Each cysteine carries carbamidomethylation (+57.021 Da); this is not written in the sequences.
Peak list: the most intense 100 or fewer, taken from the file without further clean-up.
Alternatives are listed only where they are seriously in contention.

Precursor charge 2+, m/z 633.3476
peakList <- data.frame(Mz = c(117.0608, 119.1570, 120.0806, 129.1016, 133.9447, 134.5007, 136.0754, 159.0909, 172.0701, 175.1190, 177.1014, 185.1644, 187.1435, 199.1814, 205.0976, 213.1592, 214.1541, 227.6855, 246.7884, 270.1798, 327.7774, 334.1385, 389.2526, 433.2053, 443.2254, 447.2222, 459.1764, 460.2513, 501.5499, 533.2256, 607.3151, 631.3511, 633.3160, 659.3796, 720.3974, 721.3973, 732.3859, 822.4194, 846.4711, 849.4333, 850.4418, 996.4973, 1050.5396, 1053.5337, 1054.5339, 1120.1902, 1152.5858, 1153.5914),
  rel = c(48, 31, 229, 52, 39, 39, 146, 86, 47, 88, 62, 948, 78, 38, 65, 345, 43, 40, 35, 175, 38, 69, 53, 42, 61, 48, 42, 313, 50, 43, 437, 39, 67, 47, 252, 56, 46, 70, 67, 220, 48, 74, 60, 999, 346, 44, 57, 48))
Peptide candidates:
#1 IVGFEIFPTSR [very high]
Formula: C60H92N14O16 | Theoretical neutral mass: 1264.6816 Da | Precursor mass error: -0.7 ppm | Cleavages seen: 8 of 10 | From protein: Putative phagocytic receptor 1a (phg1a, Q55FP0) | Position in protein: 196-206 | Organism: Dictyostelium discoideum
Assigned peaks: F immonium at 120.0806; y1 at 175.1190; internal GF-28 at 177.1014; a2 at 185.1644; internal GF at 205.0976; b2 at 213.1592; b3 at 270.1798; internal GFE at 334.1385; internal VGFE at 433.2053; y4-17 at 443.2254; internal GFEI at 447.2222; y4 at 460.2513; y5 at 607.3151; b6 at 659.3796; y6 at 720.3974; y6 13C at 721.3973; y7 at 849.4333; y7 13C at 850.4418; y8 at 996.4973; y9 at 1053.5337; y9 13C at 1054.5339; y10 at 1152.5858; y10 13C at 1153.5914

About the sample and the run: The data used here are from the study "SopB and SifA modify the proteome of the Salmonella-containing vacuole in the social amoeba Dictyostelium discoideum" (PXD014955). Species in the dataset: Dictyostelium discoideum and Salmonella enterica subsp. enterica serovar Typhimurium str. 14028S. Sample conditions: fraction: gel slice 1. The digesting enzyme was trypsin. MS/MS on Q Exactive, fragmentation by HCD.